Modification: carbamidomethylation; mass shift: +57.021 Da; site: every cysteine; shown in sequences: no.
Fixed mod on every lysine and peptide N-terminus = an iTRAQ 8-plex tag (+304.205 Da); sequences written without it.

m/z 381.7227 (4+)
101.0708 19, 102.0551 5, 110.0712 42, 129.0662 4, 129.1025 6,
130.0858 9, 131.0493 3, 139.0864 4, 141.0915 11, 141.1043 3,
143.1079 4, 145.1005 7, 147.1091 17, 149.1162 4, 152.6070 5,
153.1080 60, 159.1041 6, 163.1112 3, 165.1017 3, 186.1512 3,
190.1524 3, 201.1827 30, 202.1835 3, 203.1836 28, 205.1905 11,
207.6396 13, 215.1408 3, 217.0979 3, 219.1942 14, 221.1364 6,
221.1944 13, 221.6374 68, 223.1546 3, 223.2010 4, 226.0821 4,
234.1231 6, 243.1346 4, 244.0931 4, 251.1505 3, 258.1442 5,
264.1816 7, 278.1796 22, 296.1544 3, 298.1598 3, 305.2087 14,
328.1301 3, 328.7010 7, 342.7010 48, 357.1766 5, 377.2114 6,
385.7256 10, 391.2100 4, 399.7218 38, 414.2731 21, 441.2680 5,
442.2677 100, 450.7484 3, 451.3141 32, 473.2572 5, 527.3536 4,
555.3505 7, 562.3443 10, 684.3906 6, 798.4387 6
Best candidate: HIENFQK
Probability: 98%
Next best: none
Intensity explained: 57% | Backbone bonds with an ion: 6 of 6 | Protein match: Cholesterol side-chain cleavage enzyme, mitochondrial (CYP11A1, P79153) | Observed mass: 1522.862 Da
Annotation:
101.0708 19 <Imm-Q>, 102.0551 5 <Imm-E>, 110.0712 42 <Imm-H>, 129.0662 4 <?>, 129.1025 6 <?>,
130.0858 9 <?>, 131.0493 3 <?>, 139.0864 4 <?>, 141.0915 11 <?>, 141.1043 3 <?>,
143.1079 4 <?>, 145.1005 7 <?>, 147.1091 17 <?>, 149.1162 4 <?>, 152.6070 5 <?>,
153.1080 60 <?>, 159.1041 6 <?>, 163.1112 3 <?>, 165.1017 3 <?>, 186.1512 3 <?>,
190.1524 3 <?>, 201.1827 30 <?>, 202.1835 3 <?>, 203.1836 28 <?>, 205.1905 11 <?>,
207.6396 13 <?>, 215.1408 3 <?>, 217.0979 3 <?>, 219.1942 14 <?>, 221.1364 6 <?>,
221.1944 13 <?>, 221.6374 68 <b1(2+)>, 223.1546 3 <?>, 223.2010 4 <?>, 226.0821 4 <internal EN-18>,
234.1231 6 <?>, 243.1346 4 <y5(4+)>, 244.0931 4 <internal EN>, 251.1505 3 <?>, 258.1442 5 <?>,
264.1816 7 <?>, 278.1796 22 <b2(2+)>, 296.1544 3 <?>, 298.1598 3 <?>, 305.2087 14 <whole tag>,
328.1301 3 <?>, 328.7010 7 <?>, 342.7010 48 <b3(2+)>, 357.1766 5 <internal IEN>, 377.2114 6 <?>,
385.7256 10 <?>, 391.2100 4 <b4-17(2+)>, 399.7218 38 <b4(2+)>, 414.2731 21 <a1>, 441.2680 5 <?>,
442.2677 100 <b1>, 450.7484 3 <?>, 451.3141 32 <y1>, 473.2572 5 <b5(2+)>, 527.3536 4 <a2>,
555.3505 7 <b2>, 562.3443 10 <y2-17>, 684.3906 6 <b3>, 798.4387 6 <b4>

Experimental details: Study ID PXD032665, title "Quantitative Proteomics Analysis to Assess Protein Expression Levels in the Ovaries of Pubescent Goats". Sample from Capra hircus. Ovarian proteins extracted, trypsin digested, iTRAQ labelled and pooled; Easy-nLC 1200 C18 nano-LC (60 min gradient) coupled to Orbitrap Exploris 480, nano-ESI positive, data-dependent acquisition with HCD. Sample details: strain: Anhui white goat; material: ovary; itraq mix: prepubertal and pubertal ovaries. Digested with trypsin.